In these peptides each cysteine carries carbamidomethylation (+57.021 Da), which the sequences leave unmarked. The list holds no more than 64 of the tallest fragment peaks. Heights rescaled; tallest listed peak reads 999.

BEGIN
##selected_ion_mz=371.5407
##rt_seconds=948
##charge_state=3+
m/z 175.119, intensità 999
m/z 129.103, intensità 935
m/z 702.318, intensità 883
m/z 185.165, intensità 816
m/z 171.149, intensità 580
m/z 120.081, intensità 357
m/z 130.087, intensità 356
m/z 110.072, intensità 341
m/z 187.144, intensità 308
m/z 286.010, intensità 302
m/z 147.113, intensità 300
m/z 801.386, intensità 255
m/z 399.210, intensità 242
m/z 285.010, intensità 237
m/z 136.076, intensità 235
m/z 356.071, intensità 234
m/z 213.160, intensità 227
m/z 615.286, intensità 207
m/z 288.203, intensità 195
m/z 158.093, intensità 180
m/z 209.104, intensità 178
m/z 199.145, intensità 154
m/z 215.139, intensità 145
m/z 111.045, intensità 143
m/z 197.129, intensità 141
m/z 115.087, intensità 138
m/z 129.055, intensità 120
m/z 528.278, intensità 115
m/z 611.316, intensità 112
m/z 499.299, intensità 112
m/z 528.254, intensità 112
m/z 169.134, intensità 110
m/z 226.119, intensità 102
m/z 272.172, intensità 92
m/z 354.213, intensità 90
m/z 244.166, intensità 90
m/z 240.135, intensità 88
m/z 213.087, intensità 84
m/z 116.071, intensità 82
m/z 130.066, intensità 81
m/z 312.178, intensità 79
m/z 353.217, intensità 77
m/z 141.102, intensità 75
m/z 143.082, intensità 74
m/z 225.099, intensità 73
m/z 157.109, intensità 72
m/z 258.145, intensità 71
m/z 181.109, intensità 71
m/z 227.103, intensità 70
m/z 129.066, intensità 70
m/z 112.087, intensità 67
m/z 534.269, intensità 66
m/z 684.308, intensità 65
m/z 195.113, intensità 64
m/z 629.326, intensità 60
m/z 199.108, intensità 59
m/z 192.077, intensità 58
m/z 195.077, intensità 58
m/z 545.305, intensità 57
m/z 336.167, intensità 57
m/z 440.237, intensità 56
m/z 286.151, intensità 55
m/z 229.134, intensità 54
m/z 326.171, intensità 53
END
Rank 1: VIVVSSESHR (high)
Modified residues: none; Elemental formula: C47H81N15O16; Calculated monoisotopic mass: 1111.5986 Da; Error: +1.5 ppm; Bond coverage: 8 of 9; Source protein: WW domain-containing oxidoreductase (Wwox, Q91WL8); Organism: Mus musculus; Measured neutral mass: 1111.600 Da; Residues whose order the peaks leave open: V1-I2
Annotated peaks:
* 175.119 = y1
* 702.318 = y6
* 185.165 = a2
* 110.072 = immonium H
* 801.386 = y7
* 399.210 = y3
* 213.160 = b2
* 615.286 = y5
* 158.093 = y1-NH3
* 528.254 = y4
* 312.178 = y2
* 157.109 = y1-H2O
* 112.087 = immonium R-NH3
* 684.308 = y6-H2O

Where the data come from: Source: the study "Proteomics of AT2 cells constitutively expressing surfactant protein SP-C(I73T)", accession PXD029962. The sample comes from Mus musculus. Sample details: strain: C57BL/6J; material: isolated lung alveolar type 2 cells; genotype: wild type (WT/CreERT). Proteins were proteolysed with trypsin. Note that the data were acquired on Q Exactive HF with HCD fragmentation.